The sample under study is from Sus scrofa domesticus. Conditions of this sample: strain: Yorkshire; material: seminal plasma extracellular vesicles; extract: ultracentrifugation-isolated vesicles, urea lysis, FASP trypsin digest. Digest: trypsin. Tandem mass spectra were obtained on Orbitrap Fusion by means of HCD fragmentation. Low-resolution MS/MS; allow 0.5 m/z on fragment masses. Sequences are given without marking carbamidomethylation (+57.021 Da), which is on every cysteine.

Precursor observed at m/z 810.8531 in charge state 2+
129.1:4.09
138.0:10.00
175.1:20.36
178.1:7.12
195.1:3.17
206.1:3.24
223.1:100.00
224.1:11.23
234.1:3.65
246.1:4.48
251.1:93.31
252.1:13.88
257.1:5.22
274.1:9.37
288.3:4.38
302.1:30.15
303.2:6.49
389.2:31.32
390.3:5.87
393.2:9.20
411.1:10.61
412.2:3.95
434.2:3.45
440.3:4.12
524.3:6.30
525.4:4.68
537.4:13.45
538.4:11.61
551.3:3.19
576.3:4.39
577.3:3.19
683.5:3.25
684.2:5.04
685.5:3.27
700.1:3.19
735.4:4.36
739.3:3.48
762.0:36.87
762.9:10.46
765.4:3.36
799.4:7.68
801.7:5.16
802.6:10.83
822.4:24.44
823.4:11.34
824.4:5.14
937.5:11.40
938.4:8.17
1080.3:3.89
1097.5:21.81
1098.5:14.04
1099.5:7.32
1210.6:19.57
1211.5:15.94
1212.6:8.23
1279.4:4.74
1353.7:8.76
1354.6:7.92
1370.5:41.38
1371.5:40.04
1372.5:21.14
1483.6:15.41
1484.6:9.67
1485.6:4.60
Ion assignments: 175.1 = y1+ +R, 288.3 = y2+ +L, 389.2 = y3+ +T, 735.4 = y6+ +CAD, 822.4 = y7+ +S, 937.5 = y8+ +N[Deamidated], 1097.5 = y9+ +C, 1210.6 = y10+ +L, 1370.5 = y11+ +C, 1483.6 = y12+ +L, 251.1 = b2+ +HL, 411.1 = b3+ +C, 524.3 = b4+ +L, 684.2 = b5+ +C, 799.4 = b6+ +N[Deamidated], 1080.3 = y9-NH3+, 234.1 = b2-NH3+, 393.2 = b3-H2O+, 223.1 = a2+, 802.6 = prec-NH3++, 390.3 = y3+ 13C, 412.2 = b3+ 13C, 823.4 = y7+ 13C, 938.4 = y8+ 13C, 1098.5 = y9+ 13C, 1211.5 = y10+ 13C, 1371.5 = y11+ 13C, 1484.6 = y12+ 13C
Proposed peptides:
#1 HLCLCN[Deamidated]SCADTLR - almost certain
Mods: deamidation on N6
Molecular formula: C63H105N21O23S3
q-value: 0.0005
Protein: E3 ubiquitin-protein ligase (MGRN1, A0A8D1C090)
Position in protein: 295-307
Species: Sus scrofa
Neutral mass: 1619.692 Da
Order not shown by the fragments: C8-D10